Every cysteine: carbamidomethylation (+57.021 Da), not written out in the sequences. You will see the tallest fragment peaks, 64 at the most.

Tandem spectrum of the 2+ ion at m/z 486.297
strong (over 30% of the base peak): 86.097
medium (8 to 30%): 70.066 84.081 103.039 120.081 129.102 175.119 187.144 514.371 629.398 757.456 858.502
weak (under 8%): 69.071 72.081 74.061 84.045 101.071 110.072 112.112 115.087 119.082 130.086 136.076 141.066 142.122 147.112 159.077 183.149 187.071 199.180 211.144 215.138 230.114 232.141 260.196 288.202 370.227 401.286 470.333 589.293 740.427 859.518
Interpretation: ITQDLILR [very high]
Modifications: none
Monoisotopic mass: 970.5811 Da
Share of listed intensity explained: 57%
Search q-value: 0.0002
Taxon: Arabidopsis thaliana
Observed mass: 970.579 Da
Residues the ladder does not order: none
Assigned peaks: 74.061 immonium T, 84.045 immonium Q-17, 86.097 immonium L/I, 101.071 immonium Q, 175.119 y1, 187.144 a2, 215.138 b2, 230.114 int. TQ, 288.202 y2, 370.227 y6-18^2, 401.286 y3, 514.371 y4, 629.398 y5, 740.427 y6-17, 757.456 y6, 858.502 y7

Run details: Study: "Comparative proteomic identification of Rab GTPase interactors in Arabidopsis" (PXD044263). Sample species: Arabidopsis thaliana. Recorded for this sample: strain: Col-0; material: roots; treatment: naphthyl acetic acid; dose: 5 µM; time: 3 days after treatment (17 days growth); medium: 0.3x Murashige and Skoog, 1% sucrose, liquid; extract: anti-GFP co-immunoprecipitation of crosslinked microsomes. Enzymatic digestion was performed using trypsin. These spectra were measured on Q Exactive.